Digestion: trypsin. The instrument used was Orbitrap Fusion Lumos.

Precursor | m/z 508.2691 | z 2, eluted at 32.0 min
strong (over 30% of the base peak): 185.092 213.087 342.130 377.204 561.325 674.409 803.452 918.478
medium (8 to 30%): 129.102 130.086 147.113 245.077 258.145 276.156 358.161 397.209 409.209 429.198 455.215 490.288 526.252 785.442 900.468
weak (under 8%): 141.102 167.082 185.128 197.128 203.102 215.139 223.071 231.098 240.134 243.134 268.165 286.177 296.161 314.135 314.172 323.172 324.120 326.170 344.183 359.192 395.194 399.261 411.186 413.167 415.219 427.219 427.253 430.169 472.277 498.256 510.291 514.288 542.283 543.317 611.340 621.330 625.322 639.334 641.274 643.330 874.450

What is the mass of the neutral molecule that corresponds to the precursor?
1014.524 Da. Working: subtract the proton mass 1.00728 from the m/z, then multiply by 2.

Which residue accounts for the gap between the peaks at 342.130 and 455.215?
With a residue mass of 113.084, leucine or isoleucine (L/I) matches the gap of 113.085.

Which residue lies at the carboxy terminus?
Lysine, symbol K.

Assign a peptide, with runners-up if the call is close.
PDEIALTEK
Assignment confidence: 99%

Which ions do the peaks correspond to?
y1-H2O 129.10, y1-NH3 130.09, y1 147.11, a2 185.09, int. IA 185.13, int. LT-H2O 197.13, int. TE-CO 203.10, b2 213.09, int. LT 215.14, int. TE 231.10, int. EI 243.13, int. DE 245.08, y2-H2O 258.15, int. ALT-H2O 268.17, y2 276.16, int. ALT 286.18, int. EIA-H2O 296.16, a3 314.14, int. EIA 314.17, b3-H2O 324.12, int. LTE-H2O 326.17, b3 342.13, int. LTE 344.18, int. DEI 358.16, y3-H2O 359.19, y3 377.20, int. IALT 399.26, int. ALTE 415.22, a4 427.22, int. EIAL 427.25, int. DEIA 429.20, b4 455.22, y4-H2O 472.28, y4 490.29, a5 498.26, b5 526.25, y5-H2O 543.32, y5 561.33, a6 611.34, b6-H2O 621.33, b6 639.33, y6 674.41, y7-H2O 785.44, y7 803.45, y8-H2O 900.47, y8 918.48

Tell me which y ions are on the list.
y1, y2, y3, y4, y5, y6, y7 and y8.

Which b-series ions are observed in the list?
b2, b3, b4, b5 and b6.

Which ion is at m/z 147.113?
It is y1 at m/z 147.113: the last residue (K), charge 1+.